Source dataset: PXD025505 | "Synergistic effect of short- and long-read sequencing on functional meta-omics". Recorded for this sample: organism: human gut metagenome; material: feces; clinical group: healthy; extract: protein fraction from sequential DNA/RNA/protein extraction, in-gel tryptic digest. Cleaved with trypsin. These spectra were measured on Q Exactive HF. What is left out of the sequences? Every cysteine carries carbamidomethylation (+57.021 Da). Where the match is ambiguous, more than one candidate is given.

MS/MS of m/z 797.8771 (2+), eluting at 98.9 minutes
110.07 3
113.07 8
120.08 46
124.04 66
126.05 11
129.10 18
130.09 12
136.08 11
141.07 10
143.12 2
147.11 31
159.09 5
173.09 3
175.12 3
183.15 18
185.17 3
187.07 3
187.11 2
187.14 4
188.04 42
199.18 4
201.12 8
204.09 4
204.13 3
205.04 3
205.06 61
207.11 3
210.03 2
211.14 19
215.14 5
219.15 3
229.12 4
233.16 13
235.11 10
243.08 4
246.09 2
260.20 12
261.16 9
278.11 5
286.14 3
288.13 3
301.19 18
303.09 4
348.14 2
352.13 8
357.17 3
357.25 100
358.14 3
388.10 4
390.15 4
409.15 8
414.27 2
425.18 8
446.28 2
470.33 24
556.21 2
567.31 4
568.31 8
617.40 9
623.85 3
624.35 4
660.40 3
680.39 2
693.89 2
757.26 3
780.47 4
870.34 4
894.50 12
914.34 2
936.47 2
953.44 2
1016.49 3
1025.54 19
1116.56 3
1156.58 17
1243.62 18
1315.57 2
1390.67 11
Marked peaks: 357.25 y3; 205.06 b2; 120.08 imm. F; 147.11 y1; 470.33 y4; 211.14 int(LP); 1025.54 y8; 1243.62 y10; 129.10 y1-H2O; 183.15 int(LP-CO); 1156.58 y9; 233.16 int(FL-CO); 894.50 y7; 260.20 y2; 130.09 y1-NH3; 136.08 imm. Y; 235.11 int(FS); 141.07 b2-CH4SO; 261.16 int(FL); 617.40 y5; 352.13 b3; 409.15 int(MNY); 425.18 int(NYF); 278.11 int(NY); 288.13 b3-CH4SO; 207.11 int(FS-CO); 246.09 int(MN)
Interpretation: GM[+15.9949]FSMMNYFLPLK (confidence 99%)
PTMs: oxidation on M2 | Chemical formula: C74H111N15O18S3 | Error: +0.2 ppm | Explained intensity: 63% | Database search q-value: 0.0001